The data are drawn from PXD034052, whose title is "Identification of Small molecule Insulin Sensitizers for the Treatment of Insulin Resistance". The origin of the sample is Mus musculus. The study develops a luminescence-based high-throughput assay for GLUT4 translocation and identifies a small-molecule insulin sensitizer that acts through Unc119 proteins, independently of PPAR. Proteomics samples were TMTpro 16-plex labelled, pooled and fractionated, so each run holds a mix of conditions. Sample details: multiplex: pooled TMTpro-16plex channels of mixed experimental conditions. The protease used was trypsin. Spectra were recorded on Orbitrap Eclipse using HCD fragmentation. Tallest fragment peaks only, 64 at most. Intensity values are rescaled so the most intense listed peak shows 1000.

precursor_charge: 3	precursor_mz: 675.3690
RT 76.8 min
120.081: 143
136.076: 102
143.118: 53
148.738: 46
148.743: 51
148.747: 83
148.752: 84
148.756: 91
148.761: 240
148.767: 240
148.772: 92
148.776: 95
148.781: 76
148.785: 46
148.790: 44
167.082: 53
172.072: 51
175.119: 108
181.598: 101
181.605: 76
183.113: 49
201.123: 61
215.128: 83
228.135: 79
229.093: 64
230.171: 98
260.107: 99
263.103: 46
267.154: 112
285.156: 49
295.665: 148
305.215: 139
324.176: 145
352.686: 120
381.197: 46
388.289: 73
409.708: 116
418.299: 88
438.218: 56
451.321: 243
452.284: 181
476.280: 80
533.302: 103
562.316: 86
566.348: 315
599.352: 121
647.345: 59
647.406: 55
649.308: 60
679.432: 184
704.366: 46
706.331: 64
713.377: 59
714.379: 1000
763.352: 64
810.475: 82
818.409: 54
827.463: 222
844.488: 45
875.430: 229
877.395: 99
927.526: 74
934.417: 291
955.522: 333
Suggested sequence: [TMTpro]-FFDLQMQMLDK[TMTpro]
ID confidence: firm
Calculated monoisotopic mass: 2023.0768 Da | Precursor mass error: +4.1 ppm | Backbone bonds with an ion: 9 of 10 | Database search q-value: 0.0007 | Protein: SH3 and PX domain-containing protein 2B (Sh3pxd2b, A2AAY5) | Residues: 48-58 | Protein's organism: Mus musculus | Observed mass: 2023.085 Da
Marked peaks: 120.081 is imm F, 305.215 is intact tag, 451.321 is y1, 452.284 is b1, 566.348 is y2, 599.352 is b2, 647.345 is y8-NH3(2+), 679.432 is y3, 704.366 is y9-H2O(2+), 713.377 is y9(2+), 714.379 is b3, 810.475 is y4, 827.463 is b4, 927.526 is a5, 955.522 is b5